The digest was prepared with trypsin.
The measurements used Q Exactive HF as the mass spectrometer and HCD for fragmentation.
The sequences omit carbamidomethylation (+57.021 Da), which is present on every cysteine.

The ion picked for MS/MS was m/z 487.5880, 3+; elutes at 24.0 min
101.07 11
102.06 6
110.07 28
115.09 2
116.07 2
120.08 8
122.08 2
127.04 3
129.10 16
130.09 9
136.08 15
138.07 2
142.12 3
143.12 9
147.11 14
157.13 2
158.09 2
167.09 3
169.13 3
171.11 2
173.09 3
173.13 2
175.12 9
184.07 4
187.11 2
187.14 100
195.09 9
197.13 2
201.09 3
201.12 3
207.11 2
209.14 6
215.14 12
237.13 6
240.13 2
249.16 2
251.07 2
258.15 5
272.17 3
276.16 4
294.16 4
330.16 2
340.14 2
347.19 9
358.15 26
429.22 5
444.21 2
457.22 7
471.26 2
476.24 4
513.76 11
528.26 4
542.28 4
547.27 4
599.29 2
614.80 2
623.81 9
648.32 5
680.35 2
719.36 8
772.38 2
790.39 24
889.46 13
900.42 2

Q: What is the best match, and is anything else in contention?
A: TLYGHVAATAEAEK
Reliability: very high, 99%

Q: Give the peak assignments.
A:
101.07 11 unknown
102.06 6 imm E
110.07 28 imm H
115.09 2 unknown
116.07 2 unknown
120.08 8 unknown
122.08 2 unknown
127.04 3 unknown
129.10 16 y(1)-H2O
130.09 9 y(1)-NH3
136.08 15 imm Y
138.07 2 unknown
142.12 3 unknown
143.12 9 int VA-CO
147.11 14 y(1)
157.13 2 unknown
158.09 2 unknown
167.09 3 int GH-CO
169.13 3 unknown
171.11 2 int VA
173.09 3 int AT
173.13 2 unknown
175.12 9 unknown
184.07 4 unknown
187.11 2 unknown
187.14 100 a(2)
195.09 9 int GH
197.13 2 b(2)-H2O
201.09 3 int AE
201.12 3 unknown
207.11 2 unknown
209.14 6 int HV-CO
215.14 12 b(2)
237.13 6 int HV
240.13 2 unknown
249.16 2 unknown
251.07 2 unknown
258.15 5 y(2)-H2O
272.17 3 unknown
276.16 4 y(2)
294.16 4 int GHV
330.16 2 unknown
340.14 2 unknown
347.19 9 y(3)
358.15 26 int YGH
429.22 5 unknown
444.21 2 unknown
457.22 7 int YGHV
471.26 2 unknown
476.24 4 y(4)
513.76 11 y(10)(2+)
528.26 4 unknown
542.28 4 y(11)(2+)
547.27 4 y(5)
599.29 2 unknown
614.80 2 y(12)-H2O(2+)
623.81 9 y(12)(2+)
648.32 5 y(6)
680.35 2 y(13)(2+)
719.36 8 y(7)
772.38 2 y(8)-H2O
790.39 24 y(8)
889.46 13 y(9)
900.42 2 unknown

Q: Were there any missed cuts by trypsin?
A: Missed cleavages: none.

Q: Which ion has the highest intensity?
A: The signal at m/z 187.14 is annotated a(2): the first 2 residues (TL), charge 1+, minus CO.